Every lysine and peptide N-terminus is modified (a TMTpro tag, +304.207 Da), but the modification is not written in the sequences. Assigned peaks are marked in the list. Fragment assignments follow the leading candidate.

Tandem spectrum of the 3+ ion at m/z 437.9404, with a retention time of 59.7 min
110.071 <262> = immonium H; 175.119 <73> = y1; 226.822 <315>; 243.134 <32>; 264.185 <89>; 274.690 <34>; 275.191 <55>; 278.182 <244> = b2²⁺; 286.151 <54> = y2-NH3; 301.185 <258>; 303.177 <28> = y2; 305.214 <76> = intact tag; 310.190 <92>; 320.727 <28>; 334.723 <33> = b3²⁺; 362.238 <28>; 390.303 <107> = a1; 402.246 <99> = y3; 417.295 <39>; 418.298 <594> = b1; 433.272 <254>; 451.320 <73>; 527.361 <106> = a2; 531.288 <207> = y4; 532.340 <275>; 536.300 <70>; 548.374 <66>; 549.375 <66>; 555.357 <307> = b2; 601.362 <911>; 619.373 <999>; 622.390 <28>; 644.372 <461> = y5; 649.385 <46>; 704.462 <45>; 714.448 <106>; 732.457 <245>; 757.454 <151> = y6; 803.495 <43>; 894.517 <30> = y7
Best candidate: LHILEVQR
Confidence in the match: 99%
Mods: only the fixed ones
Mass error: -0.1 ppm
Share of listed intensity explained: 40%
Bonds covered: 7 of 7
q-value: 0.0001
Residues whose order the peaks leave open: none

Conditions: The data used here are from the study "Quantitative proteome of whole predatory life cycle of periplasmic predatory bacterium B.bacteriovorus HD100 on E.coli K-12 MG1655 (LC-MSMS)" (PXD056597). This sample is of Bdellovibrio bacteriovorus HD100 origin. Recorded for this sample: strain: HD100 and K-12 MG1655; material: cell pellet; genotype: wild type; medium: Ca/HEPES buffer. Enzymatic digestion was performed using trypsin. MS used: Orbitrap Fusion Lumos.